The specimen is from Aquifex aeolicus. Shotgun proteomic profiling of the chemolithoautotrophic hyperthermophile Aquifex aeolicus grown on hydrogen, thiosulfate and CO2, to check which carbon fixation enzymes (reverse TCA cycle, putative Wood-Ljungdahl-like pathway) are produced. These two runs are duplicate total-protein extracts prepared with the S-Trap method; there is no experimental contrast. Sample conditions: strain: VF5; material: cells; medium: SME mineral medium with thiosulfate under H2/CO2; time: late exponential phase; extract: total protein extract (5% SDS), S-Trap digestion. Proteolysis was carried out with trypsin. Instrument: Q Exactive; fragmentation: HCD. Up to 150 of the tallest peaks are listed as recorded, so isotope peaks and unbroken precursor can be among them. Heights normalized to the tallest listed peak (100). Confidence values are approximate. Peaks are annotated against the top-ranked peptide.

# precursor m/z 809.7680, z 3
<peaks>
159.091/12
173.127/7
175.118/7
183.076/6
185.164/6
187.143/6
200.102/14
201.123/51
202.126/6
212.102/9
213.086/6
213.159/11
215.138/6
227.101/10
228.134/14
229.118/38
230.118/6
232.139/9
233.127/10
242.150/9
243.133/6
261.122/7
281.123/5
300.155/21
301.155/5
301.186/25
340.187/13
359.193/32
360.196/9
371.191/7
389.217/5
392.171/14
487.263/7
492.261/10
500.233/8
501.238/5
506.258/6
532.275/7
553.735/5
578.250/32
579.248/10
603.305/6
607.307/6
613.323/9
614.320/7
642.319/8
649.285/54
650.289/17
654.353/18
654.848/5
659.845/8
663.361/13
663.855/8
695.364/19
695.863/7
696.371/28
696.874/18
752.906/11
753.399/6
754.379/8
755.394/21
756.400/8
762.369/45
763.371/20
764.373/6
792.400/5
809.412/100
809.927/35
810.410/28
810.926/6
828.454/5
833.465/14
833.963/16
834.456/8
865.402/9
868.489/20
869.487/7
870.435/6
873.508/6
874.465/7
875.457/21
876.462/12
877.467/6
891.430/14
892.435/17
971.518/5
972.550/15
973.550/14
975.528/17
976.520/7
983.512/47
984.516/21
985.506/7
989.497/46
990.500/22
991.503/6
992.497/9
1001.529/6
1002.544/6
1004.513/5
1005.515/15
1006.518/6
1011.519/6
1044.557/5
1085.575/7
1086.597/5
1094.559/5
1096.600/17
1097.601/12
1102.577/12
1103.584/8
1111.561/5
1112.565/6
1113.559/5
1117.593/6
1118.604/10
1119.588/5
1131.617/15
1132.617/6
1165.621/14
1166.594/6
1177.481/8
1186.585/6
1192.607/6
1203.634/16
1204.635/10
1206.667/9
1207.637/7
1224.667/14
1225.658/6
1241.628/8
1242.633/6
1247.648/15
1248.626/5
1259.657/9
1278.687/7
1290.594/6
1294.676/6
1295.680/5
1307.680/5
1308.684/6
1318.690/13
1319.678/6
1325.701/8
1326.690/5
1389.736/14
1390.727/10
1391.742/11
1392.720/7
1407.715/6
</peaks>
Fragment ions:
649.285 → y5
983.512 → b8
989.497 → y8
762.369 → y6
578.250 → y4
990.500 → y8 iso1
755.394 → b6
875.457 → y7
984.516 → b8 iso1
763.371 → y6 iso1
868.489 → b7
654.353 → b11-H2O²⁺
650.289 → y5 iso1
1096.600 → b9
833.963 → b14²⁺ iso1
1203.634 → y10
1224.667 → b10
228.134 → b2
392.171 → y3
833.465 → b14²⁺
663.361 → b11²⁺
1097.601 → b9 iso1
1102.577 → y9
159.091 → imm. W
876.462 → y7 iso1
1204.635 → y10 iso1
492.261 → b8²⁺
579.248 → y4 iso1
232.139 → y2
756.400 → b6 iso1
1325.701 → b11
642.319 → b5
1103.584 → y9 iso1
869.487 → b7 iso1
1207.637 → b10-NH3
175.118 → y1
877.467 → y7 iso2
991.503 → y8 iso2
764.373 → y6 iso2
1308.684 → b11-NH3
1186.585 → y10-NH3
1307.680 → b11-H2O
Likeliest peptide: LNREELLDLQTLNLLAWC[+57.0215]GR (firm, 99%)
Modified residues: carbamidomethylation on C18
Calculated mass: 2426.2740 Da
Precursor mass error: +3.4 ppm
Bond coverage: 16 of 19
Protein: Glycoside hydrolase family 57 N-terminal domain-containing protein (aq_720, O66934)
Protein positions: 122-141
Residues the ladder does not order: L1-N2, R3-E5
Probably co-isolated: VEPYGVFVELWPGK, 2+, precursor 810.43. Ions: b2 229.118, y3 301.186, y4 487.263, y7 828.454, y8 975.528, y10 1131.617, y11 1294.676, y12 1391.742